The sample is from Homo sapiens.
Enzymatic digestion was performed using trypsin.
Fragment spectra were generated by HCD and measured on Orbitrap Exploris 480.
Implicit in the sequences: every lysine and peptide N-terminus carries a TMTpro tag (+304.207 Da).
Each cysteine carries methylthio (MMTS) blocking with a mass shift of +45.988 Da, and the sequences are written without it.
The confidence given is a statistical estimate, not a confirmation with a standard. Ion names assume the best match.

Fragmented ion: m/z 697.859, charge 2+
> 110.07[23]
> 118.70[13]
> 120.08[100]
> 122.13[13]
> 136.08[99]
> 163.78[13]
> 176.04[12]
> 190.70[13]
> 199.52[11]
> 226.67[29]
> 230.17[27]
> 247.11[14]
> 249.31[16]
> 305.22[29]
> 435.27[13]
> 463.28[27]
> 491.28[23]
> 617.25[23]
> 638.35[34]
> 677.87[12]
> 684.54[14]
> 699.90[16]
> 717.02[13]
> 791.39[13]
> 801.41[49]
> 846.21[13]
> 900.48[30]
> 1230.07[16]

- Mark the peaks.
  [(491.28, "b(2) +GE"), (638.35, "b(3) +F"), (801.41, "b(4) +Y"), (900.48, "b(5) +V"), (463.28, "a(2)"), (120.08, "immonium F"), (136.08, "immonium Y"), (305.22, "tag ion")]

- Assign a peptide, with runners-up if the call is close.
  {"GEFYVIEYA": 0.95}

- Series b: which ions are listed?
  b2, b3, b4 and b5.

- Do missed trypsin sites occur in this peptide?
  None.

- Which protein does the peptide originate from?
  RNA-binding protein FXR1 (FXR1, P51114), residues 89 to 97; number of other genes with the same peptide: 1.